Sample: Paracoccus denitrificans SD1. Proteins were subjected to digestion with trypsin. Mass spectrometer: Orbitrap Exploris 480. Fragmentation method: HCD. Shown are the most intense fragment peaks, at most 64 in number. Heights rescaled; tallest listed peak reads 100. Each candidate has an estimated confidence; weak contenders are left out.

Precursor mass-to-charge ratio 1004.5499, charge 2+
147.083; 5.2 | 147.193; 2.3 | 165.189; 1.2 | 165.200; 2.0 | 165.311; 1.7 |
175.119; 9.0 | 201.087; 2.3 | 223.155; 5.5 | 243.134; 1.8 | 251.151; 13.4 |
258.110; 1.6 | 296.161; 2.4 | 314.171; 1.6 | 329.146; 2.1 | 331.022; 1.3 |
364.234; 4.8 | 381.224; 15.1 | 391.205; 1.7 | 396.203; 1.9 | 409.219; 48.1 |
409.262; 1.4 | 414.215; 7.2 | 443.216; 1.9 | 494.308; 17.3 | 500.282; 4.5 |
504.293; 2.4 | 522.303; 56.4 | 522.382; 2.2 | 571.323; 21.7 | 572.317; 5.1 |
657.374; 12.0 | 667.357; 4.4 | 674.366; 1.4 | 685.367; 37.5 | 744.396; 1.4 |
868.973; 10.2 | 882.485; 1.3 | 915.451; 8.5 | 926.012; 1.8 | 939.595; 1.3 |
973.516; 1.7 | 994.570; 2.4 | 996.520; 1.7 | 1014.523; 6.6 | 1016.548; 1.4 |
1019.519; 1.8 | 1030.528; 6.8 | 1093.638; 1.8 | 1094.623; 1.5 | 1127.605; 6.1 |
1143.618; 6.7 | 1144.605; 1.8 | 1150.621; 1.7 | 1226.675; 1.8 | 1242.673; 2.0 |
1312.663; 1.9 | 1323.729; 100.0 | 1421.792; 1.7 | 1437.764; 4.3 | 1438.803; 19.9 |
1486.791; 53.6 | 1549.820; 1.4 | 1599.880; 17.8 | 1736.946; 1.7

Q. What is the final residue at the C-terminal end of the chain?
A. Arginine, R.

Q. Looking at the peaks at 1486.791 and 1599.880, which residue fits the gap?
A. The two peaks differ by 113.089; this matches leucine or isoleucine (L/I), residue mass 113.084.

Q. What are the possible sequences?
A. SALHLYPVLVTQDAPLDR
Confidence in the match: confident
Competing matches: none

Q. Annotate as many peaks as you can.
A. 175.119 y1 | 223.155 int LH-28 | 251.151 int LH | 364.234 int LHL | 381.224 a4 | 391.205 b4-18 | 409.219 b4 | 414.215 int HLY | 494.308 a5 | 500.282 y4 | 504.293 b5-18 | 522.303 b5 | 571.323 y5 | 657.374 a6 | 667.357 b6-18 | 685.367 b6 | 868.973 y15(2+) | 915.451 y8 | 994.570 b9 | 996.520 y9-18 | 1014.523 y9 | 1093.638 b10 | 1127.605 y10 | 1226.675 y11 | 1323.729 y12 | 1437.764 b13 | 1486.791 y13 | 1599.880 y14 | 1736.946 y15